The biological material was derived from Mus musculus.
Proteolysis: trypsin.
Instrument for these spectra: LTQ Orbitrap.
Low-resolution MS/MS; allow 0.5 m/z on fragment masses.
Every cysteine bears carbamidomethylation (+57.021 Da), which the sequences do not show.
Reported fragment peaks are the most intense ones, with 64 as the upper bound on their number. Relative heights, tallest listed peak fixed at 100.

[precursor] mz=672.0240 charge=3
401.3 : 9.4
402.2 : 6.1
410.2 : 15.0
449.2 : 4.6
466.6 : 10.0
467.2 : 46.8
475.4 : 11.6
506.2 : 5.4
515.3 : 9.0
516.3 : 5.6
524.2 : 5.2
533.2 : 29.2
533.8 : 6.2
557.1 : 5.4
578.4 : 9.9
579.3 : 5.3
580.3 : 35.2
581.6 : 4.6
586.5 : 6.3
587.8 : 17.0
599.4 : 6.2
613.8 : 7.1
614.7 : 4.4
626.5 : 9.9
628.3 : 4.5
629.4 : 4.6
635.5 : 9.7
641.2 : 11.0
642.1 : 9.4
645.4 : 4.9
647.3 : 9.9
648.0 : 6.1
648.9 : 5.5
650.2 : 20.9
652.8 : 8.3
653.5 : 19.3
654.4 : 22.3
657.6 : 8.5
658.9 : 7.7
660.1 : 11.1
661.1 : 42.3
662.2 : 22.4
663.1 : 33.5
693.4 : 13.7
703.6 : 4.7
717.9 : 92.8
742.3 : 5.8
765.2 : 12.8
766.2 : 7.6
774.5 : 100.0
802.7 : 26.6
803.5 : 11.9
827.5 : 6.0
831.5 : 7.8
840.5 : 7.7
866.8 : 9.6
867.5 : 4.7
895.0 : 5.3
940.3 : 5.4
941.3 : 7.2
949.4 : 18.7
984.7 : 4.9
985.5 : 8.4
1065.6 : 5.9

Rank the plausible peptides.
R[+6.0201]PTEICADPQFIIGGATR[+6.0201]
Chance of being right: 0.99
Next best: none

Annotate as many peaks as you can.
410.2 [y4], 449.2 [y5-H2O], 467.2 [y5], 475.4 [b8^2], 533.2 [y10^2], 580.3 [y6], 587.8 [b10^2], 626.5 [y12^2], 661.1 [b11^2], 693.4 [y7], 717.9 [b12^2], 774.5 [b13^2], 827.5 [y15^2], 831.5 [b15^2], 840.5 [y8], 866.8 [b16^2], 949.4 [b8], 1065.6 [y10]

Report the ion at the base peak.
That peak, m/z 774.5, is b13^2: the first 13 residues (RPTEICADPQFII), charge 2+.

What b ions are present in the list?
b8, b10, b11, b12, b13, b15 and b16.